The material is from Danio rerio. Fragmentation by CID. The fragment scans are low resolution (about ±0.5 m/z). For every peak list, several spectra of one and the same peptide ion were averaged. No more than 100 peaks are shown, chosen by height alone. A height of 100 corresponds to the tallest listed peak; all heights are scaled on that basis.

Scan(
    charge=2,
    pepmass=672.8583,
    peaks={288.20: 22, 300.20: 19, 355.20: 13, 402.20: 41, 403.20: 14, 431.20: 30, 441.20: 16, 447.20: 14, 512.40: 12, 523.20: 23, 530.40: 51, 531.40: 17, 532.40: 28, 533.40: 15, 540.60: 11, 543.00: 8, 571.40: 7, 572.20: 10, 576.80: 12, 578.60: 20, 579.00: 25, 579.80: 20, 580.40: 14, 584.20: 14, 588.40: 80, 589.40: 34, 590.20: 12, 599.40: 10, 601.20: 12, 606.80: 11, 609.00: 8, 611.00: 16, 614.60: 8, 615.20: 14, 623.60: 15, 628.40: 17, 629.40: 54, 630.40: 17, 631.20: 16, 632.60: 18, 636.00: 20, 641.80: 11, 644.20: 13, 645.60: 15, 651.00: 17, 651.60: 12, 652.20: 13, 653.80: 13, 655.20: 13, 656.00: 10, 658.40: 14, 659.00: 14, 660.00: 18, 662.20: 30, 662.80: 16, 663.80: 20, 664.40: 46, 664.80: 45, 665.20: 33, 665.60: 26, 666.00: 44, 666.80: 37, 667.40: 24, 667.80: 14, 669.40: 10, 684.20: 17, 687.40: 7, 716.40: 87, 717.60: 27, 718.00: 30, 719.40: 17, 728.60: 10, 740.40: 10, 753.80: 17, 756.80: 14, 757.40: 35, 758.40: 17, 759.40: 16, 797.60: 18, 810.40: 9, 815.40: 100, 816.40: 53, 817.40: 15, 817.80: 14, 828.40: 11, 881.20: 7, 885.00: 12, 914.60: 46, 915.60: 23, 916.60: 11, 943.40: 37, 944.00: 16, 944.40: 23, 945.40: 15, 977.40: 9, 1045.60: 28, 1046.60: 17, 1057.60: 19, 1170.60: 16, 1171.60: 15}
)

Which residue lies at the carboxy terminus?
R (arginine).

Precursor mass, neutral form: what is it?
A neutral mass of 1343.702 Da follows from (m/z − 1.00728) × 2.

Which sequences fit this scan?
DALMVVQWNLR
P(correct): 0.99
Runners-up: -

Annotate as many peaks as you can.
y2 288.20
b3 300.20
y3 402.20
b4 431.20
b5 530.40
b5 iso1 531.40
y4-NH3 571.40
y4 588.40
y4 iso1 589.40
b6 629.40
b6 iso1 630.40
p-H2O^2 663.80
y5 716.40
y5 iso1 717.60
b7-NH3 740.40
b7 757.40
b7 iso1 758.40
y6 815.40
y6 iso1 816.40
y7 914.60
y7 iso1 915.60
b8 943.40
y8 1045.60
y8 iso1 1046.60
b9 1057.60
b10 1170.60

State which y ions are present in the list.
y2, y3, y4, y5, y6, y7 and y8.

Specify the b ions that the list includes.
b3, b4, b5, b6, b7, b8, b9 and b10.

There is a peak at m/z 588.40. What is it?
It is y4 at m/z 588.40: the last 4 residues (WNLR), charge 1+.